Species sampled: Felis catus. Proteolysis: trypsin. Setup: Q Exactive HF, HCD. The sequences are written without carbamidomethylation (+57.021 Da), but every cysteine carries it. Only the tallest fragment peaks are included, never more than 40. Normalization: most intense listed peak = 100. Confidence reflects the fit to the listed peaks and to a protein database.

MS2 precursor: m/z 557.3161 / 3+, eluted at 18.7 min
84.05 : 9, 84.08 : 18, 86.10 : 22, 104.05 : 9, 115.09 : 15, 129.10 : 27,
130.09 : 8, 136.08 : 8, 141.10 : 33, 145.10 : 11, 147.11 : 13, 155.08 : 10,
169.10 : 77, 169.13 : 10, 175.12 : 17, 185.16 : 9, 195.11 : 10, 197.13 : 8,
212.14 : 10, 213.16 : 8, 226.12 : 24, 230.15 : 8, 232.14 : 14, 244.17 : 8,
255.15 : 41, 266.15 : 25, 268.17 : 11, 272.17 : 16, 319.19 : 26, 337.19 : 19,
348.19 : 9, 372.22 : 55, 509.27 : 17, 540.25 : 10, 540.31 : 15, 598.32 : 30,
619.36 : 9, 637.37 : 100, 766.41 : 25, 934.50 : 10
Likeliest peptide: TKAEPAPAPAVPPAPQK
ID confidence: 0.99
PTMs: none
Share of listed intensity explained: 74%
Bonds covered: 9 of 16
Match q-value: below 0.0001
Protein: Myosin light polypeptide 6 (MYL6B, A0ABI7ZUQ2)
Protein positions: 33-49
Precursor neutral mass: 1668.926 Da
Order taken from the database: T1-K2, A3-A6, P9-A10, P13-A14, P15-Q16
Peaks accounted for: 84.05 -> immonium E-H2O; 84.08 -> immonium K-NH3; 129.10 -> y1-H2O; 130.09 -> y1-NH3; 141.10 -> internal PA-CO; 147.11 -> y1; 169.10 -> internal PA; 169.13 -> internal VP-CO; 195.11 -> internal PP; 197.13 -> internal VP; 212.14 -> b2-H2O; 226.12 -> internal PQ; 230.15 -> b2; 266.15 -> internal PAP; 268.17 -> internal PAV; 319.19 -> y6^2; 337.19 -> internal PAPA; 348.19 -> b7^2; 372.22 -> y3; 509.27 -> b5-H2O; 540.31 -> y5; 598.32 -> b6; 637.37 -> y6; 766.41 -> b8; 934.50 -> b10